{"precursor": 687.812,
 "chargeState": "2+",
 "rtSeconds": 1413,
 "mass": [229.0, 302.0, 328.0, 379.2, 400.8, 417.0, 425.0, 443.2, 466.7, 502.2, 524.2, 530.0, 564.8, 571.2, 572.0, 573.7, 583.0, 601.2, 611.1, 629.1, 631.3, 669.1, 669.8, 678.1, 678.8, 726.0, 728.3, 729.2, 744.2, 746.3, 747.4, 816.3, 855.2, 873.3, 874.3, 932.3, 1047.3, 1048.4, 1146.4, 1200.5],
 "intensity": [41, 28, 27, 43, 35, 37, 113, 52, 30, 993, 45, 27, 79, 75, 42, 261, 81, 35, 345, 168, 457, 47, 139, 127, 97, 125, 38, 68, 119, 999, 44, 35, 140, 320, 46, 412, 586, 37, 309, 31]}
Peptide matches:
#1 EVVDWDEPTER [high]
Chemical formula: C59H87N15O23
Cleavages seen: 7 of 10
Protein: Superoxide dismutase [Mn] 1 (sod1, P09737)
Organism: Halobacterium salinarum
Precursor neutral mass: 1373.609 Da
Specificity: one end was not made by the enzyme
Order not shown by the fragments: E1-V2, P8-E10
Fragment assignments:
502.2: y4
631.3: y5
746.3: y6
932.3: y7
466.7: y7^2
1047.3: y8
524.2: y8^2
1146.4: y9
573.7: y9^2
229.0: b2
328.0: b3
443.2: b4
629.1: b5
744.2: b6
873.3: b7
1200.5: b10
728.3: y6-18
729.2: y6-17
564.8: y9-18^2
425.0: b4-18
611.1: b5-18
855.2: b7-18
601.2: a5
678.8: precursor-18^2
747.4: y6 M+1
874.3: b7 M+1
1048.4: y8 M+1

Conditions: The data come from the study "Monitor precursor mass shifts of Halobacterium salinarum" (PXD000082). The study covers Halobacterium salinarum and Homo sapiens. The study monitors systematic precursor mass shifts in high-resolution LC-MS/MS proteomics data, using tryptic digests of Halobacterium salinarum NRC-1 lysates, including a gas vesicle-depleted lysate, and human lung adenocarcinoma cell line lysates. This run is a gas vesicle-depleted lysate of H. salinarum NRC-1. Sample details: strain: NRC-1; material: gas vesicle-depleted cell lysate; medium: complex Halobacterium medium with trace metals (CM+). Proteolytic enzyme: trypsin. For these measurements the instrument was LTQ Orbitrap and fragmentation was done by CID. Fragments were measured at unit resolution, so match them within 0.5 m/z.